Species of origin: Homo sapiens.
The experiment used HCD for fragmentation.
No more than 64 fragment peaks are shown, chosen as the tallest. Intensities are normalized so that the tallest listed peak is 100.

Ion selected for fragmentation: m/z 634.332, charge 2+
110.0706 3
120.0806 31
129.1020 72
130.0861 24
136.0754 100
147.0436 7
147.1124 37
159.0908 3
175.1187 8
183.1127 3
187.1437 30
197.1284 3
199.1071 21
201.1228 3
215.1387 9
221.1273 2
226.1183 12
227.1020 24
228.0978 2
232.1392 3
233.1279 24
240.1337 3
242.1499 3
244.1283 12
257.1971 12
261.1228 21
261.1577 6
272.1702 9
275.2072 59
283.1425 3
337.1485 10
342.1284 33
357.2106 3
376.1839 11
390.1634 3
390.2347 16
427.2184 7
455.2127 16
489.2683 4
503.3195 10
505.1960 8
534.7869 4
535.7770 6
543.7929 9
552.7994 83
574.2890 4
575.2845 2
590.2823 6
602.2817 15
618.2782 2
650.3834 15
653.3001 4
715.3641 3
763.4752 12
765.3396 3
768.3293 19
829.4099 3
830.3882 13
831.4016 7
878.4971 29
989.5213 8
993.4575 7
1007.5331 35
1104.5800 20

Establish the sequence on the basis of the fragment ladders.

The neutral mass calculated from the precursor m/z 634.332 and charge 2+ is 1266.649 Da.

y series, C-terminal residue first, counted from water plus a proton (19.018):
y1 147.1124: +128.0946 = K
y2 275.2072: +128.0948 = K
y3 390.2347: +115.0275 = D
y4 503.3195: +113.0848 = L/I
y5 650.3834: +147.0639 = F
y6 763.4752: +113.0918 = L/I
y7 878.4971: +115.0219 = D
y8 1007.5331: +129.0360 = E
y9 1104.5800: +97.0469 = P
Last y -> MH+ (whole peptide): 163.08 = Y

b series, N-terminal end first, starting from the mass of a proton (1.007):
b2 261.1228: +260.1155 = a mass that would fit L/I + M(+15.99), or P + Y
b3 390.1634: +129.0406 = E
b4 505.1960: +115.0326 = D
b5 618.2782: +113.0822 = L/I
b6 765.3396: +147.0614 = F
b8 993.4575: +228.1179 = a mass that would fit D + L/I, or E + V
From the last b ion to the whole peptide (MH+, less water): 256.19 = a gap consistent with K + K

The matched sequence, YPEDLFIDKK, has a theoretical mass of 1266.650 Da. The mass differences alone cannot distinguish L from I.

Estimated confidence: 0.99
Interpreted peaks: 120.0806: Imm-F; 129.1020: y1-H2O; 130.0861: y1-NH3; 136.0754: Imm-Y; 147.1124: y1; 199.1071: PE-CO internal; 227.1020: PE internal; 233.1279: a2; 244.1283: DK internal; 257.1971: y2-H2O; 261.1228: b2; 261.1577: LF internal; 275.2072: y2; 342.1284: PED internal; 357.2106: IDK internal; 376.1839: DLF internal; 390.1634: b3; 390.2347: y3; 455.2127: PEDL internal; 489.2683: DLFI internal; 503.3195: y4; 505.1960: b4; 543.7929: y9-H2O^2+; 552.7994: y9^2+; 590.2823: a5; 602.2817: PEDLF internal; 618.2782: b5; 650.3834: y5; 715.3641: PEDLFI internal; 763.4752: y6; 765.3396: b6; 878.4971: y7; 989.5213: y8-H2O; 993.4575: b8; 1007.5331: y8; 1104.5800: y9